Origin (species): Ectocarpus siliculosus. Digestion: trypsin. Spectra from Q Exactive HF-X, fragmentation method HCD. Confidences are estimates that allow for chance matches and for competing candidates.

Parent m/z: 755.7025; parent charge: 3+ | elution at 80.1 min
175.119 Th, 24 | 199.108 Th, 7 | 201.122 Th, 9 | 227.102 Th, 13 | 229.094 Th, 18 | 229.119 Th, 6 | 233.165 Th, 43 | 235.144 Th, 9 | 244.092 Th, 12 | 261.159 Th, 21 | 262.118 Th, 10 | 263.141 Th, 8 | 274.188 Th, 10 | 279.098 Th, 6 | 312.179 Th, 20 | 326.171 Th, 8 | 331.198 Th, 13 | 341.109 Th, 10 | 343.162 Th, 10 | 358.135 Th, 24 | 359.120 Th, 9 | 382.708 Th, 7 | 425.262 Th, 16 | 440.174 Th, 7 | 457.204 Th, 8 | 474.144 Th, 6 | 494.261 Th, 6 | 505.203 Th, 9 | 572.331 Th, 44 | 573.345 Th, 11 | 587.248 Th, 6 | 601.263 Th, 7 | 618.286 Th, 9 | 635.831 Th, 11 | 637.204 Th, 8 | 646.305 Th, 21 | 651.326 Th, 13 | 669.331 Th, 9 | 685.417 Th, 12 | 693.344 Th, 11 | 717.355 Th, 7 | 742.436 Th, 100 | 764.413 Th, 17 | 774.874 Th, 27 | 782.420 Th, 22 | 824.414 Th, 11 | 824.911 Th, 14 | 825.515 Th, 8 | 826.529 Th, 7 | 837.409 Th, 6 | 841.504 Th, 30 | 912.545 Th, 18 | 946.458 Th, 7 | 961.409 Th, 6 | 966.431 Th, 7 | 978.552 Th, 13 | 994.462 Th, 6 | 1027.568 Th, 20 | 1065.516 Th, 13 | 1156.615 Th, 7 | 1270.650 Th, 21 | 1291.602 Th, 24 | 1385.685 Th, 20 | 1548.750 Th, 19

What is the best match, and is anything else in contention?
IFNNEVYDGGEDAVGIFLHR (99%)

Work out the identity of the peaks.
175.119 (y1), 312.179 (y2), 425.262 (y3), 572.331 (y4), 685.417 (y5), 742.436 (y6), 841.504 (y7), 912.545 (y8), 1027.568 (y9), 1156.615 (y10), 1270.650 (y12), 635.831 (y12²⁺), 1385.685 (y13), 693.344 (y13²⁺), 1548.750 (y14), 774.874 (y14²⁺), 824.414 (y15²⁺), 261.159 (b2), 618.286 (b5), 717.355 (b6), 994.462 (y18-NH3²⁺), 601.263 (b5-NH3), 233.165 (a2), 201.122 (EV-CO internal), 229.094 (NN internal), 229.119 (EV internal), 235.144 (VY-CO internal), 244.092 (NE internal), 262.118 (FN internal), 263.141 (VY internal), 279.098 (YD internal), 343.162 (NEV internal), 358.135 (NNE internal), 359.120 (DGGE internal), 457.204 (NNEV internal), 505.203 (FNNE internal), 824.911 (y15²⁺+i)